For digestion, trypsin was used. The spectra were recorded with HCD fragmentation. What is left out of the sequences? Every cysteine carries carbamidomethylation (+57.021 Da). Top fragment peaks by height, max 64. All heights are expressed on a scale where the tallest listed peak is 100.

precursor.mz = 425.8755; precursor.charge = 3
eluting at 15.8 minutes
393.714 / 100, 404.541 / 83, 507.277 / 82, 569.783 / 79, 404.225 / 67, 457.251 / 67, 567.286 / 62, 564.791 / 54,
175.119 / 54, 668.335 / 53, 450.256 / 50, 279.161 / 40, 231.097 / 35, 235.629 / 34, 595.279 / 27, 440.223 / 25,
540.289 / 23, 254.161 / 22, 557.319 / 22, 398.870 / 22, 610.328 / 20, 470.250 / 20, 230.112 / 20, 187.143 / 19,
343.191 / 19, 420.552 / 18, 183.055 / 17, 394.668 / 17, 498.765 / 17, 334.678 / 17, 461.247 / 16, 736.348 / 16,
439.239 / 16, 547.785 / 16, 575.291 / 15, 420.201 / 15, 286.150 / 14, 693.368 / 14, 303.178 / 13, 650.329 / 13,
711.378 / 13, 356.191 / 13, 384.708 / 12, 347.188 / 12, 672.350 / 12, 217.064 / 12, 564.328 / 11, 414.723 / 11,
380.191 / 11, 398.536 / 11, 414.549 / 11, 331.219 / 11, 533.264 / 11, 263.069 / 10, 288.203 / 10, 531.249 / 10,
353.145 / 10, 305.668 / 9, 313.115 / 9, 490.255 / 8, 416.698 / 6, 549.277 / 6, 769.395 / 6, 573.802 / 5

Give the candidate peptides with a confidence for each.
M(+15.99)DNITQPERR
Reliability: 99%
Close rivals: none close

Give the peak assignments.
175.12 [y1], 331.22 [y2], 557.32 [y4], 279.16 [y4++], 343.19 [y5++], 393.71 [y6++], 450.26 [y7++], 507.28 [y8++], 564.79 [y9++], 263.07 [b2], 540.29 [y4-NH3], 334.68 [y5-NH3++], 769.40 [y6-NH3], 384.71 [y6-H2O++], 498.77 [y8-NH3++], 313.12 [b3-CH4SO], 404.54 [p-CH4SO+++], 420.20 [p-NH3+++]